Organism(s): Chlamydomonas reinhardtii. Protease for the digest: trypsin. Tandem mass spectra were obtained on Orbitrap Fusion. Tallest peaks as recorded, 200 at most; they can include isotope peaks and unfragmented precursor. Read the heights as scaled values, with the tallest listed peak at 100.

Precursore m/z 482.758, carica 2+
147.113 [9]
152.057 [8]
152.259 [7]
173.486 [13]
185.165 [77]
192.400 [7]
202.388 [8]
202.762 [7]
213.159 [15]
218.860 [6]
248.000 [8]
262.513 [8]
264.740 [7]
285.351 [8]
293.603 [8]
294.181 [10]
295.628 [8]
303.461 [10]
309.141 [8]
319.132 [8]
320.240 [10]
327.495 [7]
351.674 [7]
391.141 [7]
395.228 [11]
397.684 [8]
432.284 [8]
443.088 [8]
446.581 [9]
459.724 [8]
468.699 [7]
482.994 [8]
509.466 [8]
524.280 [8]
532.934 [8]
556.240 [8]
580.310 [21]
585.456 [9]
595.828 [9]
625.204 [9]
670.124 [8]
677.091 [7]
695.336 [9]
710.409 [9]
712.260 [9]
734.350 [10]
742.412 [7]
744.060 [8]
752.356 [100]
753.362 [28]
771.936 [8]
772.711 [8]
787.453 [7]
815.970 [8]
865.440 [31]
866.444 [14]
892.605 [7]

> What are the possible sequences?
VLGDGQTFK 99%

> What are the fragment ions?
{"147.113": "y(1)", "185.165": "a(2)", "213.159": "b(2)", "294.181": "y(2)", "395.228": "y(3)", "580.310": "y(5)", "695.336": "y(6)", "734.350": "y(7)-H2O", "752.356": "y(7)", "753.362": "y(7) M+1", "865.440": "y(8)", "866.444": "y(8) M+1"}